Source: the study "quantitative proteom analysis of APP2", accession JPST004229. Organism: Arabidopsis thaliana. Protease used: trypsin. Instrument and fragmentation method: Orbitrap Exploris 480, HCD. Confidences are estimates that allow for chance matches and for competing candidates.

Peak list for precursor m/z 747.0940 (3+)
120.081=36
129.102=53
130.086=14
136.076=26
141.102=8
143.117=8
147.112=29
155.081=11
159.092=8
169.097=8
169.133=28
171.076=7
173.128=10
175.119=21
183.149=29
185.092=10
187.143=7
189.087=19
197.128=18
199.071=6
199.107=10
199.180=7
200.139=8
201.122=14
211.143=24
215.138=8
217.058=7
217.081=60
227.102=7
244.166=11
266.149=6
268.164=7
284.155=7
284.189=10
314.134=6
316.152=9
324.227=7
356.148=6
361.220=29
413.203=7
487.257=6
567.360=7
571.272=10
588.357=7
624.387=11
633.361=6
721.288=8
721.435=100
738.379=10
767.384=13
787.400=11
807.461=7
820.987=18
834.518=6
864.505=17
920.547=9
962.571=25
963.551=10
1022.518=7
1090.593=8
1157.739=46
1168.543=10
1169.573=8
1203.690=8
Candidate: SEVPVSPEEKPLLLPGPPVVR
Probability correct: 0.99
Modified residues: none; Molecular formula: C103H171N25O30; Calculated mass: 2238.2624 Da; Matched intensity: 55%; Measured neutral mass: 2238.260 Da; Order not fixed by the main ion series: S1-E2, P7-K10, P11-L13, P17-V20
Annotation: y1+ (175.12); y5+ (567.36); y6+ (624.39); y7+ (721.44); y7++ (361.22); y8+ (834.52); y11+ (1157.74); y15++ (820.99); y16++ (864.51); y18++ (962.57); b2+ (217.08); b3+ (316.15); b4+ (413.20); b2-H2O+ (199.07); a2+ (189.09); int(PG) (155.08); int(VP-CO) (169.13); int(PL-CO) (183.15); int(SP) (185.09); int(VP) (197.13); int(PE-CO) (199.11); int(PL) (211.14); int(PE) (227.10); int(LPG) (268.16); int(SPE) (314.13); int(PLL) (324.23)